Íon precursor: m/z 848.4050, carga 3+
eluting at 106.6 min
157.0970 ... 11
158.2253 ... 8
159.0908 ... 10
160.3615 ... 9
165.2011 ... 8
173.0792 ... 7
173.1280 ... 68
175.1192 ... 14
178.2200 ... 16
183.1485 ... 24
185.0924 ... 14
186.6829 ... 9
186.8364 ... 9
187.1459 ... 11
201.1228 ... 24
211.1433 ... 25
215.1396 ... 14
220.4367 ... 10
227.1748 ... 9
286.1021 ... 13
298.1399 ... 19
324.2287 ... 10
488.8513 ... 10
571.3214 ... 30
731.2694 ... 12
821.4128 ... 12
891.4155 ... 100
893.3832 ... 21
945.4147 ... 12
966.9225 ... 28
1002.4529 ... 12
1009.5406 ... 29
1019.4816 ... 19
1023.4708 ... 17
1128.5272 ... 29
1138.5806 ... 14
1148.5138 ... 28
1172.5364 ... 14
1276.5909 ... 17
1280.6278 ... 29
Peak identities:
175.1192: y1
891.4155: y7
1019.4816: y8
1148.5138: y9
1276.5909: y10
893.3832: y14++
966.9225: y15++
1023.4708: y16++
1128.5272: y18++
201.1228: b2
1002.4529: y8-NH3
173.1280: a2
157.0970: SP-CO internal
183.1485: PL-CO internal
185.0924: SP internal
211.1433: PL internal
227.1748: LL internal
324.2287: PLL internal
Putative peptide: SLSPLLFC(+57.02)YADKEQPNLC(+57.02)TMR (0.99)
Formula: C110H175N29O34S3; Precursor error: -3.4 ppm; Bond coverage: 10 of 20; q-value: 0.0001; Neutral mass: 2542.193 Da; Order not shown by the fragments: S1-L2, P4-L5, C8-D11, P15-M20

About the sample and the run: Organism: Homo sapiens. Sample conditions: material: retinal pigment epithelium, organelle-enriched fraction; clinical group: early AMD (Minnesota Grading System stage 2). Digestion was done with trypsin. Instrument for these spectra: Orbitrap Fusion Lumos.